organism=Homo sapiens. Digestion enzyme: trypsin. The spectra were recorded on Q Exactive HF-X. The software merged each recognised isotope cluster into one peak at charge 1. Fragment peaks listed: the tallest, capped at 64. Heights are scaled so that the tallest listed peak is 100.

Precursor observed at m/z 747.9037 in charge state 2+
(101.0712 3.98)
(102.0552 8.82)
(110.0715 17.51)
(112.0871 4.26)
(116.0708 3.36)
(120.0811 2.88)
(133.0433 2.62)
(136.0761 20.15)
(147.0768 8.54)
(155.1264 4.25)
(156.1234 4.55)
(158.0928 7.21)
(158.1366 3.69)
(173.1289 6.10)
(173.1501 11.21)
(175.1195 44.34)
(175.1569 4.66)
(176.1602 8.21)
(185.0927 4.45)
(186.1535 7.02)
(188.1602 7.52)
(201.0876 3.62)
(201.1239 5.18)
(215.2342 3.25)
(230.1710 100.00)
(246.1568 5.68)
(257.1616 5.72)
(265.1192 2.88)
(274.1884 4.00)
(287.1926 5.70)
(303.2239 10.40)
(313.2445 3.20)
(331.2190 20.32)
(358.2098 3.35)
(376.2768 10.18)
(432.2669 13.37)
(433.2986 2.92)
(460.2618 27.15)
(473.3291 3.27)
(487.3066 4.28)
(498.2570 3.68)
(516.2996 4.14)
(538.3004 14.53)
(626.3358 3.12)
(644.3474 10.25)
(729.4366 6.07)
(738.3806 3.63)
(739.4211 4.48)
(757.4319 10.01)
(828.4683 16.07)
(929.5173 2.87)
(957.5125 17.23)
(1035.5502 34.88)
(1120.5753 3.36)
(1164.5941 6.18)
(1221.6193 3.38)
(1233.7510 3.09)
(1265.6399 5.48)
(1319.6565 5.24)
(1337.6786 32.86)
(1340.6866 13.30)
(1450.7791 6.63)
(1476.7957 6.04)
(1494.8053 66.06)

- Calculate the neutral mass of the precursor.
  1493.793 Da, i.e. (m/z − 1.00728) × 2.

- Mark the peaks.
  imm E at 102.0552 | imm R-NH3 at 112.0871 | imm Y at 136.0761 | y1-NH3+ at 158.0928 | int SI-CO at 173.1289 | y1+ at 175.1195 | int PS at 185.0927 | int AE at 201.0876 | int SI at 201.1239 | intact tag at 230.1710 | y2-NH3+ at 257.1616 | int YT at 265.1192 | y2+ at 274.1884 | a1+ at 303.2239 | b1+ at 331.2190 | y3-NH3+ at 358.2098 | a2+ at 432.2669 | b2+ at 460.2618 | int PSIAE at 498.2570 | y4+ at 538.3004 | b4-H2O+ at 626.3358 | b4+ at 644.3474 | a5+ at 729.4366 | y6+ at 738.3806 | b5-H2O+ at 739.4211 | b5+ at 757.4319 | b6+ at 828.4683 | a7+ at 929.5173 | b7+ at 957.5125 | y9+ at 1035.5502 | b8+ at 1120.5753 | y10+ at 1164.5941 | b9+ at 1221.6193 | prec+ at 1494.8053

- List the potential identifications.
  {"(tmt)-TEPSIAEYTVR": 0.99}

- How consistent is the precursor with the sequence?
  Calculated m/z: 747.9037; error: 0.0 ppm.

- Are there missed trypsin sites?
  No site was missed.

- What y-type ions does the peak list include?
  y1, y2, y4, y6, y9 and y10.